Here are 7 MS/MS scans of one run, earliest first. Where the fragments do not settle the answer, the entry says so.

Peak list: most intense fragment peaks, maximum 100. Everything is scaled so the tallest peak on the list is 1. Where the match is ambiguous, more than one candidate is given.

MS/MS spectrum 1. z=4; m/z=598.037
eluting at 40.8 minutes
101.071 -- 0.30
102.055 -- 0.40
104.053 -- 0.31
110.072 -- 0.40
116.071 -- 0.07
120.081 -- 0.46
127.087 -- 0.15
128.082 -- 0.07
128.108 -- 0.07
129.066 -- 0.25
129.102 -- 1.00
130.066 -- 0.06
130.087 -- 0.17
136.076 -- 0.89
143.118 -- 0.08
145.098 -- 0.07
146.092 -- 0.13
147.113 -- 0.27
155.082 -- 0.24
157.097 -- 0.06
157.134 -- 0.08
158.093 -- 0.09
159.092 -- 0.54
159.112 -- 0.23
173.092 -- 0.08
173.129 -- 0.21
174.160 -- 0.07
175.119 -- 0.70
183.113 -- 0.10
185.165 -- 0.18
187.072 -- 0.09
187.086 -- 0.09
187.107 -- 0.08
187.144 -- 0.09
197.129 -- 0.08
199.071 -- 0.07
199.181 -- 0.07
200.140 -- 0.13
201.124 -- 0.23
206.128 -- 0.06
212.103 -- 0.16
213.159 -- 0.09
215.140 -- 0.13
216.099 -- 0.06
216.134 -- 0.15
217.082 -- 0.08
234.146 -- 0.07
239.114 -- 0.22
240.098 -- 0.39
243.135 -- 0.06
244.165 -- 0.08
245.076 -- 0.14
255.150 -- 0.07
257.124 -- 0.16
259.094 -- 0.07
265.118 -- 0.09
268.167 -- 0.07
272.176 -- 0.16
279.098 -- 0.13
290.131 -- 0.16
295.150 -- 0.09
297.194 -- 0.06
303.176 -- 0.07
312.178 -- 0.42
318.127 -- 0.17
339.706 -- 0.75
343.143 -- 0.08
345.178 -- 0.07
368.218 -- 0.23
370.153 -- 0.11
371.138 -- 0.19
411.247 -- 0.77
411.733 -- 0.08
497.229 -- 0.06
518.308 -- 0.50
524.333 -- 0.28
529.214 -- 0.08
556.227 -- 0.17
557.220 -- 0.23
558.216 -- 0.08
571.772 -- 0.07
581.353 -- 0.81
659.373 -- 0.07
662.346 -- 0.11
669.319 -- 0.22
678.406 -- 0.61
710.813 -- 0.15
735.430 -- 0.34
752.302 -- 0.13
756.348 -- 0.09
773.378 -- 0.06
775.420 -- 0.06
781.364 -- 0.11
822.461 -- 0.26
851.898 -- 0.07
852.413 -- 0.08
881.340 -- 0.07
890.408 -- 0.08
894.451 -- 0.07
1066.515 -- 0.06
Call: QQMWISKEEYDESGPGIVHR - 99%
PTMs: none; Bond coverage: 10 of 19; Stretches of unproven order: M3-I5, S6-E12
Peak identities: y1 (175.119) | y2 (312.178) | y3 (411.247) | y3^2 (206.128) | y4 (524.333) | y5 (581.353) | y6 (678.406) | y6^2 (339.706) | y7 (735.430) | y7^2 (368.218) | y8 (822.461) | y8^2 (411.733) | y15^2 (851.898) | b2 (257.124) | y1-NH3 (158.093) | y2-NH3 (295.150) | b2-H2O (239.114) | b2-NH3 (240.098) | b3-H2O (370.153) | b3-NH3 (371.138) | b4-NH3 (557.220) | b5-H2O (669.319) | b6-H2O (756.348) | b9-H2O^2 (571.772) | b11-H2O^2 (710.813) | a1 (101.071) | internal GP-CO (127.087) | internal GP (155.082) | internal IS-CO (173.129) | internal IS-H2O (183.113) | internal IV-CO (185.165) | internal ES-H2O (199.071) | internal IS (201.124) | internal GPG (212.103) | internal IV (213.159) | internal SK (216.134) | internal ES (217.082) | internal DE (245.076) | internal EE (259.094) | internal PGI (268.167) | internal YD (279.098) | internal MW-CO (290.131) | internal MW (318.127) | internal SKE (345.178) | immonium E (102.055) | immonium M (104.053) | immonium H (110.072) | immonium Y (136.076) | immonium W (159.092)

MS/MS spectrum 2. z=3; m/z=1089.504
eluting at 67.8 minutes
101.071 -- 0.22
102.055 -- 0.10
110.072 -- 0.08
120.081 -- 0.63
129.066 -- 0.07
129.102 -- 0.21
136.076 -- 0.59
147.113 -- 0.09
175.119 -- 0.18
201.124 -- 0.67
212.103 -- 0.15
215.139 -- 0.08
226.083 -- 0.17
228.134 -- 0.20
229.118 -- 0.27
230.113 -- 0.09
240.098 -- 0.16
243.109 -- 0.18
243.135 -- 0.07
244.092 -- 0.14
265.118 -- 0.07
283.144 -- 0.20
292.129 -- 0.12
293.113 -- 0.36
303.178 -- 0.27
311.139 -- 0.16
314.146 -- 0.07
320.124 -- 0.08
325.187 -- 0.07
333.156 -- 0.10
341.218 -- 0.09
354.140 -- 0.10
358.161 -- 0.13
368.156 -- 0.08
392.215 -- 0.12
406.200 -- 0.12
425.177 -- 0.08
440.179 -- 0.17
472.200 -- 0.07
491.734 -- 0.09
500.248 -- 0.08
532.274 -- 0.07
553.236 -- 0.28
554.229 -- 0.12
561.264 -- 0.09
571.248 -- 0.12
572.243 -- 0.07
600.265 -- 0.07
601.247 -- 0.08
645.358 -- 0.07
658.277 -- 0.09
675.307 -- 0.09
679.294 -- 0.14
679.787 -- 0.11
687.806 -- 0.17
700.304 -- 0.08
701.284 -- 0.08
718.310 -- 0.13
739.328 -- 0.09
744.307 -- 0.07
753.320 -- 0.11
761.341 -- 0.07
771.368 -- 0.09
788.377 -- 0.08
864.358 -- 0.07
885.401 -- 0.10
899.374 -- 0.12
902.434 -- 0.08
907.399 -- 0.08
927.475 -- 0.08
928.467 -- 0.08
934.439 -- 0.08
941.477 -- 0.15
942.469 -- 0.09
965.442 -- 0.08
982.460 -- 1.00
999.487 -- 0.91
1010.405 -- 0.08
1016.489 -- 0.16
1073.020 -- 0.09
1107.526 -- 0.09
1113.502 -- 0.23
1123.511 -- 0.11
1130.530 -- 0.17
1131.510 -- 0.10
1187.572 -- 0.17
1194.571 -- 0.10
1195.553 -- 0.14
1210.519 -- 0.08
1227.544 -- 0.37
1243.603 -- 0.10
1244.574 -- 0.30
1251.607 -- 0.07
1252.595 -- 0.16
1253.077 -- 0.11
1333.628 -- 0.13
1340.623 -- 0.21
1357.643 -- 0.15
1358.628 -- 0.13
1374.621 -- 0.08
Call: DIENQYETQITQIEHEVSSSGQEVQ[Deamidated]SSAK isolated at M+1 - 20% or DIEN[Deamidated]QYETQITQIEHEVSSSGQEVQ[Deamidated]SSAK - 15% or DIENQ[Deamidated]YETQITQIEHEVSSSGQEVQ[Deamidated]SSAK - 15% or DIEN[Deamidated]QYETQITQIEHEVSSSGQ[Deamidated]EVQSSAK - 15%
Peak identities (first sequence): y1 (147.113) | y4 (392.215) | y9 (934.439) | y12 (1195.553) | y19^2 (1016.489) | y20^2 (1073.020) | y22^2 (1187.572) | y24^2 (1333.628) | b2 (229.118) | b3 (358.161) | b4 (472.200) | b5 (600.265) | y1-H2O (129.102) | a2 (201.124) | immonium Q (101.071) | immonium E (102.055) | immonium H (110.072) | immonium Y (136.076)

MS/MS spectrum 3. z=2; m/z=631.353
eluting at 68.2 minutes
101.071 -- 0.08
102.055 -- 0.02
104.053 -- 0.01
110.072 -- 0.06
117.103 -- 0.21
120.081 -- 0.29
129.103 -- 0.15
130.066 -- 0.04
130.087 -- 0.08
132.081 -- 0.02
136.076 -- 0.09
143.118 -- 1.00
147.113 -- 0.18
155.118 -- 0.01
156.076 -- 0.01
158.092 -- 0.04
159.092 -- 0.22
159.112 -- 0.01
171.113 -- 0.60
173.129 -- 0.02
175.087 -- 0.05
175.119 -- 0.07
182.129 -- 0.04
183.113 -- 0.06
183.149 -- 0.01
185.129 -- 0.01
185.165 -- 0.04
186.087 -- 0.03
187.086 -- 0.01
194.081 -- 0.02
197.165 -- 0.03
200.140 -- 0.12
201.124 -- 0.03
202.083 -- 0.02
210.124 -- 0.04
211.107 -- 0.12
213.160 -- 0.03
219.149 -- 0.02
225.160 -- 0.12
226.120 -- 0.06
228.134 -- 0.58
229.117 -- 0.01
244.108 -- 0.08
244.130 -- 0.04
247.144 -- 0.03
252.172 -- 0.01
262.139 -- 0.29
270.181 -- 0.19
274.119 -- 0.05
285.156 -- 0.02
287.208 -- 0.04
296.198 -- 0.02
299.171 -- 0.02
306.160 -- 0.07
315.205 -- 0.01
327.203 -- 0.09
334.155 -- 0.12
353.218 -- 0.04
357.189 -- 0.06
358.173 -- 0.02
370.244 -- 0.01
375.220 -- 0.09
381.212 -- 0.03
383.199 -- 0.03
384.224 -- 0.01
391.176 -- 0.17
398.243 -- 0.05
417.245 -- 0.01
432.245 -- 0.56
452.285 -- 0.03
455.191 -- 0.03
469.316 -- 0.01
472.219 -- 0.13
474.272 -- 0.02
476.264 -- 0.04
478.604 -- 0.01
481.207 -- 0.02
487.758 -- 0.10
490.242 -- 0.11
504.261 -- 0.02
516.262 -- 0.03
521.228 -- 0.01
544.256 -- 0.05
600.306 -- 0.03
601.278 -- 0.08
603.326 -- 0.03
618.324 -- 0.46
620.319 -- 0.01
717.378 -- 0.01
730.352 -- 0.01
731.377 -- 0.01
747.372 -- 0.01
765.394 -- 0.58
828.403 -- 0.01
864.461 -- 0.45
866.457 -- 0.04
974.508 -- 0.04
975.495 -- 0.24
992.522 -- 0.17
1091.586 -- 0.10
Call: GIVQVFWGLDK - 99%
PTMs: none; Bond coverage: 9 of 10; Stretches of unproven order: G1-I2
Peak identities: y1 (147.113) | y2 (262.139) | y3 (375.220) | y4 (432.245) | y5 (618.324) | y6 (765.394) | y6^2 (383.199) | y7 (864.461) | y8 (992.522) | y9 (1091.586) | b2 (171.113) | b3 (270.181) | b4 (398.243) | y1-H2O (129.103) | y1-NH3 (130.087) | y2-H2O (244.130) | y8-H2O (974.508) | y8-NH3 (975.495) | y8-H2O^2 (487.758) | b3-H2O (252.172) | b4-NH3 (381.212) | a2 (143.118) | a4 (370.244) | internal IV-CO (185.165) | internal VQ-CO (200.140) | internal LD-CO (201.124) | internal IV (213.160) | internal VF-CO (219.149) | internal VQ (228.134) | internal LD (229.117) | internal WG (244.108) | internal VF (247.144) | internal FW-CO (306.160) | internal VQV (327.203) | internal FW (334.155) | internal WGL (357.189) | internal FWG (391.176) | internal WGLD (472.219) | internal VQVF (474.272) | internal VFWG (490.242) | internal FWGL (504.261) | immonium Q (101.071) | immonium F (120.081) | immonium W (159.092)

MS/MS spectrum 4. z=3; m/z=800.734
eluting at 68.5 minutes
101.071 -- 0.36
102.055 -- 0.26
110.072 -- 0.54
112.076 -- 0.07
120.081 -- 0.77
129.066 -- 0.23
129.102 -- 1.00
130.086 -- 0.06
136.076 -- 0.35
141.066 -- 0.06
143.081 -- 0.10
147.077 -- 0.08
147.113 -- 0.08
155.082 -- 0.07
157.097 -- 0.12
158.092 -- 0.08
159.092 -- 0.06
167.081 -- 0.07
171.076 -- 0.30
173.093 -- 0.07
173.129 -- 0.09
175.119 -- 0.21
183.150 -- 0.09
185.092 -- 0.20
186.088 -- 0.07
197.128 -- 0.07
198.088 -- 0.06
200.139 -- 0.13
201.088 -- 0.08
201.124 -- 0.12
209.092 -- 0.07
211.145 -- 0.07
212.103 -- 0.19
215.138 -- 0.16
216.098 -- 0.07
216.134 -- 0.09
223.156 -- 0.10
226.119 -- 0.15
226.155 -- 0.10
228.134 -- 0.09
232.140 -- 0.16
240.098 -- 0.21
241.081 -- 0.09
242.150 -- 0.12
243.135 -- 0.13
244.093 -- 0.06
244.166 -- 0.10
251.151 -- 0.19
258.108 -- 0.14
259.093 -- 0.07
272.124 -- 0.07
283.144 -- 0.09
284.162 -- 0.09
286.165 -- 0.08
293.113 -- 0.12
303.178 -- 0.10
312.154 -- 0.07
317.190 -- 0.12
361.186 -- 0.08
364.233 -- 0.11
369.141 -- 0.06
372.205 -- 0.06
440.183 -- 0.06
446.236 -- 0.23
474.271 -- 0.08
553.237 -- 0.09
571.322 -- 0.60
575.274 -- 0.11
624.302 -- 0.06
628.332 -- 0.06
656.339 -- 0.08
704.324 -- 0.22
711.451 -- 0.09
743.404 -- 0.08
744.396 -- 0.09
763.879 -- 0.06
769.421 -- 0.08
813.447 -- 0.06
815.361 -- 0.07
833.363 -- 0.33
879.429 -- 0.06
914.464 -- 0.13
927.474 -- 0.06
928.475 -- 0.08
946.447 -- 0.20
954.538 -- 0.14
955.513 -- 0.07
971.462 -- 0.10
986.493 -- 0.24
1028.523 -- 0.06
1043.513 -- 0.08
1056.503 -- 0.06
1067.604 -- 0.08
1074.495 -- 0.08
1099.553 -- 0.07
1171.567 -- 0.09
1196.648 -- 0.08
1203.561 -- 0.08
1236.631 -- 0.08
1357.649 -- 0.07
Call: KLELNIQDLEEQLEEEEAAR isolated at M+1 - 80%
Peak identities: y1 (175.119) | y3 (317.190) | y4 (446.236) | y5 (575.274) | y6 (704.324) | y7 (833.363) | y8 (946.447) | y9 (1074.495) | y10 (1203.561) | b6 (711.451) | b8 (954.538) | b9 (1067.604) | b10 (1196.648) | y1-NH3 (158.092) | y7-H2O (815.361) | y9-H2O (1056.503) | immonium Q (101.071) | immonium E (102.055)

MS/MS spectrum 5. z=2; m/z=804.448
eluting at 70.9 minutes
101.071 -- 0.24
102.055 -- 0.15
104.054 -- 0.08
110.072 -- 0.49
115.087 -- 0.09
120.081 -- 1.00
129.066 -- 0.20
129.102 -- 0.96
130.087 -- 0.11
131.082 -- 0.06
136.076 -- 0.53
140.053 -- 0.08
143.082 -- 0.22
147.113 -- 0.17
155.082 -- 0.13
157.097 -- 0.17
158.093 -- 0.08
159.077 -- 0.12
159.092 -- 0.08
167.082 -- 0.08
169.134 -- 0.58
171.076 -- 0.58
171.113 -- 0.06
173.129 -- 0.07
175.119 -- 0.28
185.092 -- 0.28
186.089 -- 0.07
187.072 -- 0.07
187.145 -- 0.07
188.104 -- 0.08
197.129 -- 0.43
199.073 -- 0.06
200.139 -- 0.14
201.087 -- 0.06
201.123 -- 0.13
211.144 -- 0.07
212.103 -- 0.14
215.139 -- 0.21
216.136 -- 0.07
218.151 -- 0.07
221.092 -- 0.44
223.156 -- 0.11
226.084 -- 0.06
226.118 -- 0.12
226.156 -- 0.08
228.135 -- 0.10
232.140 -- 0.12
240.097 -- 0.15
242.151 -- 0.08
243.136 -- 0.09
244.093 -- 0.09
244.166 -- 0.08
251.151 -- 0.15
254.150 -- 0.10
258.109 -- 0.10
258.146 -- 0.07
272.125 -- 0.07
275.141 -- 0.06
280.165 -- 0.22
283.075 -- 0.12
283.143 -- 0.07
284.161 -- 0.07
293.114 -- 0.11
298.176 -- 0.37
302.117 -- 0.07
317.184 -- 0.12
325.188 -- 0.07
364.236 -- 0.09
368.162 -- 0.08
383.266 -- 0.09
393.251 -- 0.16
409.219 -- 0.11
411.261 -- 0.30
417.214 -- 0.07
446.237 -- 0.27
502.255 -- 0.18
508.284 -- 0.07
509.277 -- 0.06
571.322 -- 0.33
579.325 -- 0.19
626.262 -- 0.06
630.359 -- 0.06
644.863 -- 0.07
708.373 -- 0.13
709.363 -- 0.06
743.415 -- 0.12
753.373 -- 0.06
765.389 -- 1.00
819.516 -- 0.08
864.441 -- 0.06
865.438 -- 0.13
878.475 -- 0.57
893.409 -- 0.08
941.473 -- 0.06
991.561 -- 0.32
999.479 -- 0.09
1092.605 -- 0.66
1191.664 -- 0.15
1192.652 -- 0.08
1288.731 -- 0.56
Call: YGVPVTLIGEAVFSR - 99%
PTMs: none; Bond coverage: 12 of 14; From protein: 6-phosphogluconate dehydrogenase, decarboxylating (Pgd, P41572); Position in protein: 272-286; Taxon: Drosophila melanogaster; Stretches of unproven order: Y1-G2, F13-S14
Peak identities: y1 (175.119) | y3 (409.219) | y4 (508.284) | y5 (579.325) | y6 (708.373) | y7 (765.389) | y8 (878.475) | y9 (991.561) | y10 (1092.605) | y11 (1191.664) | y12 (1288.731) | y12^2 (644.863) | b2 (221.092) | b4 (417.214) | y1-NH3 (158.093) | internal GEA-H2O (240.097) | internal GVP (254.150) | internal GEA (258.109) | internal PVT-H2O (280.165) | internal PVT (298.176) | internal PVTL (411.261) | immonium E (102.055) | immonium F (120.081) | immonium Y (136.076)

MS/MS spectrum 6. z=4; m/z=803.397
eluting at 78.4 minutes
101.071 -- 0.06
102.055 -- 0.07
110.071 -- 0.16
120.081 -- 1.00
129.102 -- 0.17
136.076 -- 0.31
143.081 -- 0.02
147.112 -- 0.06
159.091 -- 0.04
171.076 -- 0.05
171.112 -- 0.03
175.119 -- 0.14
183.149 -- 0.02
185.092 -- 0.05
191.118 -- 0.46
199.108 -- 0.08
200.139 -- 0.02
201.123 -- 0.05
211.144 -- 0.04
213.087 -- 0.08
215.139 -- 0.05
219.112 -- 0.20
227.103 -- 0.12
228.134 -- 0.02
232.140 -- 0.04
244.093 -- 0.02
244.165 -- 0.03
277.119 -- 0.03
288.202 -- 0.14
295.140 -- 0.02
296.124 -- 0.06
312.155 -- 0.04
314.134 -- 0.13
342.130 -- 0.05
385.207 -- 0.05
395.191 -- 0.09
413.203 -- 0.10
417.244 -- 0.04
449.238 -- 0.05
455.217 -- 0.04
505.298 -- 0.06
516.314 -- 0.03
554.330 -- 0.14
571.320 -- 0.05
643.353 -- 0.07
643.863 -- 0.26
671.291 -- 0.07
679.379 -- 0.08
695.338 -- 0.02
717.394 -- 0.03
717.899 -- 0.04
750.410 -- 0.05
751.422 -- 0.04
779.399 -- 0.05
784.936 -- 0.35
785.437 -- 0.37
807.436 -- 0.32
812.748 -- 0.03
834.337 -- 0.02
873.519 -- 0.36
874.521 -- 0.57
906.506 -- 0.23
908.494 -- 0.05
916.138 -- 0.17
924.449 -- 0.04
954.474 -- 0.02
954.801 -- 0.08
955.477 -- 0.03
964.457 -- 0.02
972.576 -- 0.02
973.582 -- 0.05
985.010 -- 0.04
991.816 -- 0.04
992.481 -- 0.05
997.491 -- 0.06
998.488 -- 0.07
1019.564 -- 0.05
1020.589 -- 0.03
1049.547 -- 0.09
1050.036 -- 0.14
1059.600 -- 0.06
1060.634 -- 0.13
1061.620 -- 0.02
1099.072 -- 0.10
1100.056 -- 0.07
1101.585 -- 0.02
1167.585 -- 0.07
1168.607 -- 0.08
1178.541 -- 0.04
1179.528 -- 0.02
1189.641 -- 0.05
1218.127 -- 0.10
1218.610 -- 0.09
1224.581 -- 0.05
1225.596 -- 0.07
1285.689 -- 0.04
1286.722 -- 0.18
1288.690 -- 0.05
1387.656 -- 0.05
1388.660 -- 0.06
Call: AFEDPDVTHVEGEVDPVRDLEIISEELR isolated at M+2 - 90%
PTMs: none; Bond coverage: 12 of 27; Stretches of unproven order: A1-F2, P5-V7, G12-D15, P16-E25
Peak identities: y1 (175.119) | y2 (288.202) | y3 (417.244) | y13^2 (784.936) | y17^2 (985.010) | y18^2 (1049.547) | y19^2 (1099.072) | y20^2 (1167.585) | y21^2 (1218.127) | y24^3 (916.138) | y25^3 (954.474) | y26^3 (997.491) | b2 (219.112) | b25-H2O^2 (1387.656) | a2 (191.118) | internal PDV (312.155) | internal EDP (342.130) | internal PDVT (413.203) | immonium E (102.055) | immonium H (110.071) | immonium F (120.081) | y13^2 isotope (785.437) | y25^3 isotope (954.801)

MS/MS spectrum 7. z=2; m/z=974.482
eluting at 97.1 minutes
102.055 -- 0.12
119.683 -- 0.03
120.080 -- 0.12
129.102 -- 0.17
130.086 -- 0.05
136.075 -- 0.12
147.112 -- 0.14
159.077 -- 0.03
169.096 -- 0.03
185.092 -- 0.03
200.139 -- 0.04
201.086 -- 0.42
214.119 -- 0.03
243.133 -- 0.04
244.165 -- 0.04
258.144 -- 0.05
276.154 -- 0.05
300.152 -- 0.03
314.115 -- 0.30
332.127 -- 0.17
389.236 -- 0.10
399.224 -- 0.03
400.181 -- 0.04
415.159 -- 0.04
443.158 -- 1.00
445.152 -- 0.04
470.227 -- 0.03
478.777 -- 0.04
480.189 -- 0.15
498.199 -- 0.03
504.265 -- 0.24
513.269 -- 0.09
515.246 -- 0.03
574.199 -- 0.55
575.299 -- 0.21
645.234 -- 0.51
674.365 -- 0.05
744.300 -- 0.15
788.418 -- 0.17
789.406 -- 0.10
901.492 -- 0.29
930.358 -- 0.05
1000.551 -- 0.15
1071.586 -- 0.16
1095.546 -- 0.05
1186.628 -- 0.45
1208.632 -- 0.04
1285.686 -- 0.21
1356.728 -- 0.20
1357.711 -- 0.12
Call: Q[Deamidated]MAEMAVDAVLNVADIEK - 90%
PTMs: deamidation on Q1; Bond coverage: 14 of 17; Stretches of unproven order: Q1-A3, E4-M5
Peak identities: y1 (147.112) | y2 (276.154) | y3 (389.236) | y4 (504.265) | y5 (575.299) | y6 (674.365) | y7 (788.418) | y8 (901.492) | y9 (1000.551) | y10 (1071.586) | y11 (1186.628) | y12 (1285.686) | y13 (1356.728) | b3 (332.127) | y1-H2O (129.102) | y1-NH3 (130.086) | y2-H2O (258.144) | b3-H2O (314.115) | b4-H2O (443.158) | b5-H2O (574.199) | b6-H2O (645.234) | b7-H2O (744.300) | b9-H2O (930.358) | a1 (102.055) | internal AE (201.086) | internal NV (214.119) | internal IE (243.133) | internal ADI (300.152) | internal NVAD (400.181)

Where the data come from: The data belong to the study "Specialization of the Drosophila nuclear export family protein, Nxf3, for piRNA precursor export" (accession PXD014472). The sample is from Drosophila melanogaster. The digesting enzyme was trypsin. Fragment spectra were generated by HCD and measured on Q Exactive HF.